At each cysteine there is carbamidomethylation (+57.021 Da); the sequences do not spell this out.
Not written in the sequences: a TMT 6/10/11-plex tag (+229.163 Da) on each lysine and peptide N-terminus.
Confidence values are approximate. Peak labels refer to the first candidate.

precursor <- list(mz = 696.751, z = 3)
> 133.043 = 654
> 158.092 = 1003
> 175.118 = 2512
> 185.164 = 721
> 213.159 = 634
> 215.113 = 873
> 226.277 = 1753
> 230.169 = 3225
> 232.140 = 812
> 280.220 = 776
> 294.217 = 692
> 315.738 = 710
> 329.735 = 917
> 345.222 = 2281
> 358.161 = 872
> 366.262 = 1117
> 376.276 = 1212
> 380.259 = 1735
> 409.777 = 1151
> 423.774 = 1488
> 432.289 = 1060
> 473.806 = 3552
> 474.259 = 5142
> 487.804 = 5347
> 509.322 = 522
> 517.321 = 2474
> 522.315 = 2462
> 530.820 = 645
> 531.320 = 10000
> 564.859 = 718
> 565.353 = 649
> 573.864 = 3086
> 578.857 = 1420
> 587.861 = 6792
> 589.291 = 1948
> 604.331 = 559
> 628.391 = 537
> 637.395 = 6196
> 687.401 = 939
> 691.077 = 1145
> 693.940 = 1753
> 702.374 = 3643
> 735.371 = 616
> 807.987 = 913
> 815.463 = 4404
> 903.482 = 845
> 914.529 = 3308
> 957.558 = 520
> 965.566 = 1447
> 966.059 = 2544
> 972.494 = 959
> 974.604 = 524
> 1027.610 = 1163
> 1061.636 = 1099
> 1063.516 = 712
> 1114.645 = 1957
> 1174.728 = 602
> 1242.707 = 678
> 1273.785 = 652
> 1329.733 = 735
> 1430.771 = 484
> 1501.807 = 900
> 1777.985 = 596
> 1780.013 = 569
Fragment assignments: y1 = 175.118; y2 = 232.140; y3 = 345.222; y4 = 474.259; y5 = 589.291; y6 = 702.374; y7 = 815.463; y8 = 914.529; y9 = 1027.610; y10 = 1114.645; y11 = 1242.707; y12 = 1329.733; y13 = 1430.771; y14 = 1501.807; b1++ = 294.217; b2++ = 329.735; b3++ = 380.259; b4++ = 423.774; b5 = 974.604; b5++ = 487.804; b6 = 1061.636; b6++ = 531.320; b7 = 1174.728; b7++ = 587.861; b8 = 1273.785; b8++ = 637.395; b9++ = 693.940; b11++ = 807.987; b14++ = 957.558; y1-NH3 = 158.092; y2-NH3 = 215.113; b6-H2O++ = 522.315; b7-H2O++ = 578.857; b8-H2O++ = 628.391; parent-NH3+++ = 691.077; int. LV-CO = 185.164; int. LV = 213.159; int. LDE = 358.161; tag ion = 230.169
Top candidate: KATSQSLVILDELGR
Match confidence: 99%
Modifications: only the fixed ones | Formula: C86[13C]8H164N22[15N]2O28 | Monoisotopic mass: 2087.2356 Da | Share of listed intensity explained: 73% | Bond coverage: 14 of 14 | Organism: Homo sapiens | Measured neutral mass: 2087.231 Da | Order taken from the database: none

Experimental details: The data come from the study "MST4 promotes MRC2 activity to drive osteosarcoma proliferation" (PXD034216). This sample is of Homo sapiens origin. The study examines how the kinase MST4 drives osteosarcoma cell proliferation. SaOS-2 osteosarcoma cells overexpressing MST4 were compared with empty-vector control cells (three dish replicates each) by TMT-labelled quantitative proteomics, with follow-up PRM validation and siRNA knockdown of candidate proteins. Experimental condition: strain: SaOS-2; material: osteosarcoma cells; tmt mix: MST4 overexpression and empty vector control, three replicates each. Proteins were subjected to digestion with trypsin. Tandem mass spectra were obtained on Orbitrap Fusion by means of HCD fragmentation.